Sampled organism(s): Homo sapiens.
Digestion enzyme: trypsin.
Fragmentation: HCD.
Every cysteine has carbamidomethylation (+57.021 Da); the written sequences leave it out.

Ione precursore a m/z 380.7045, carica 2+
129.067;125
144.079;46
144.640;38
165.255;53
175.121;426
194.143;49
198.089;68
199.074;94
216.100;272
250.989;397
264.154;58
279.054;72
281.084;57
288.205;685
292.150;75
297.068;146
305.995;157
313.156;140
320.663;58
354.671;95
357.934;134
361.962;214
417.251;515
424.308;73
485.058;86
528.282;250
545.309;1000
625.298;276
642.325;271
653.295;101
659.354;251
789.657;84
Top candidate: TNQEIR - moderate, 80%; else TNQELR - very weak, 20%
These differ only by I and L, which have the same mass.
Assignments for the leading candidate:
* 175.121 = y1
* 288.205 = y2
* 417.251 = y3
* 545.309 = y4
* 659.354 = y5
* 216.100 = b2
* 528.282 = y4-NH3
* 264.154 = y4-H2O²⁺
* 642.325 = y5-NH3
* 198.089 = b2-H2O
* 199.074 = b2-NH3